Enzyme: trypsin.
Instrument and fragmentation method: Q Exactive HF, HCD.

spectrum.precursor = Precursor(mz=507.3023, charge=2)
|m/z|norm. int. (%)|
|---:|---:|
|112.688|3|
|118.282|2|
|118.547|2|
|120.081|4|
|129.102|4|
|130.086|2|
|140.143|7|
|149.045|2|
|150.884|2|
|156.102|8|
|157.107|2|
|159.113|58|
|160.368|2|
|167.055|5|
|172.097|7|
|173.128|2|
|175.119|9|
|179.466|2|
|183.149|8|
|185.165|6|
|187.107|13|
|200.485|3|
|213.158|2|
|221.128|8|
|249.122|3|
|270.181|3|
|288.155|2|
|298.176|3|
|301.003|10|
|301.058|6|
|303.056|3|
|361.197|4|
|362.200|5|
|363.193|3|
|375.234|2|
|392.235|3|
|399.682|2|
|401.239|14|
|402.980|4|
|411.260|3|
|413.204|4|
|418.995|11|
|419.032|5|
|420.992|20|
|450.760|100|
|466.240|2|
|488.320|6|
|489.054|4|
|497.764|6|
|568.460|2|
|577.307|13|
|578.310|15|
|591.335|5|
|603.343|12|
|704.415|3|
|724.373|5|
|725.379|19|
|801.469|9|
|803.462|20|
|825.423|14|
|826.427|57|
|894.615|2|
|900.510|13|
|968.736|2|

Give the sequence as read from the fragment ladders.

The precursor, m/z 507.3023 with charge state 2+, has neutral mass 1012.590 Da.

Starting from water plus a proton (19.018), the y series reads from the C-terminus:
y1 175.119: +156.101 = R
y3 375.234: +200.115 = a gap, perhaps L/I + S, or T + V
y4 488.320: +113.086 = L/I
y5 603.343: +115.023 = D
y? 803.462: +200.119 = a gap, perhaps L/I + S, or T + V
y? 900.510: +97.048 = P
From the last y ion up to MH+: 113.09 = L/I

Reading, N- to C-terminus: LP{200.119}DL{200.115}R (unresolved stretches are given as masses). Leu and Ile weigh the same, so both are written L.

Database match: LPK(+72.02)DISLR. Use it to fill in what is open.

The gap of 200.119 is K(+72.02), calculated 200.116.
The gap of 200.115 is SL, calculated 200.116.
Its calculated mass is 1012.592 Da, and the precursor gives 1012.590.

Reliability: probable
Annotated peaks:
ion	m/z
y1-H2O+	157.107
y1+	175.119
a2+	183.149
y3+	375.234
b3+	411.260
int PK(+72.02)D	413.204
y7++	450.760
y4+	488.320
y5+	603.343
y6+	803.462
y7+	900.510